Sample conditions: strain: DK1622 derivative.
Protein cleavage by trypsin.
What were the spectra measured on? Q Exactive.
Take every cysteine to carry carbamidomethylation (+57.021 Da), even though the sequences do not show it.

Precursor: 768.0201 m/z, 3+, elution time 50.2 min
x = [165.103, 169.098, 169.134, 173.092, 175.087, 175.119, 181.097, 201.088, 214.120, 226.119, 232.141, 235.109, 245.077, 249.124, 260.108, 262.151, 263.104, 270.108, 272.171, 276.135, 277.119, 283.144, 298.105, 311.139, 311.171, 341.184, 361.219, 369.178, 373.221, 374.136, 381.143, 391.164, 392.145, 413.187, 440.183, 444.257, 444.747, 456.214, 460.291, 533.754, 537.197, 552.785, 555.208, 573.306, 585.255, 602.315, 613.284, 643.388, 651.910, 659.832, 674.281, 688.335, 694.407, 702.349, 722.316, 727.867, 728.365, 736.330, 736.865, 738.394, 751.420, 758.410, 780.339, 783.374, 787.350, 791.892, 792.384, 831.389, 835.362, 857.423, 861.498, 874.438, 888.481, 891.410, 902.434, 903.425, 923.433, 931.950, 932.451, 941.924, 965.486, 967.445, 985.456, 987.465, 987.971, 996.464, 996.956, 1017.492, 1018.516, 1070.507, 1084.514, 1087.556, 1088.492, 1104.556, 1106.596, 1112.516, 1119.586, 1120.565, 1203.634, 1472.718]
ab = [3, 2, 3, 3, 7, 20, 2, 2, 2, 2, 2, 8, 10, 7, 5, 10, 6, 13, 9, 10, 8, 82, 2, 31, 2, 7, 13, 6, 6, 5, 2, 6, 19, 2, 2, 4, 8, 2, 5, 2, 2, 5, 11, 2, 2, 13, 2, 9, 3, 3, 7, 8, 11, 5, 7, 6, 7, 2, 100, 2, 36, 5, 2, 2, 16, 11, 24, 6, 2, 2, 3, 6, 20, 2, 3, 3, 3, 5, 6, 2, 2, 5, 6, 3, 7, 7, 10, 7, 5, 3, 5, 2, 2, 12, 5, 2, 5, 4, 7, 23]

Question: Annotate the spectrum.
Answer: 175.119 is y1, 262.151 is y2, 361.219 is y3, 460.291 is y4, 694.407 is y6, 751.420 is y7, 888.481 is y8, 444.747 is y8²⁺, 1104.556 is y10, 552.785 is y10²⁺, 1203.634 is y11, 602.315 is y11²⁺, 659.832 is y12²⁺, 688.335 is y13²⁺, 1472.718 is y14, 736.865 is y14²⁺, 874.438 is y16²⁺, 931.950 is y17²⁺, 996.464 is y18²⁺, 311.139 is b2, 440.183 is b3, 555.208 is b4, 727.867 is y14-H2O²⁺, 728.365 is y14-NH3²⁺, 791.892 is y15-H2O²⁺, 792.384 is y15-NH3²⁺, 923.433 is y17-NH3²⁺, 987.465 is y18-H2O²⁺, 537.197 is b4-H2O, 283.144 is a2, 226.119 is QP internal, 235.109 is DF-CO internal, 245.077 is ED internal, 249.124 is FE-CO internal, 263.104 is DF internal, 270.108 is PGD internal, 276.135 is FQ internal, 277.119 is FE internal, 369.178 is PGDV internal, 374.136 is FED-H2O internal, 391.164 is DFQ internal, 392.145 is FED internal, 585.255 is PGDVSE internal, 932.451 is y17²⁺ 13C

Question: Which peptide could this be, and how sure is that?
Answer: YFEDFQPGDVSEHGPHVVSR
Probability: 99%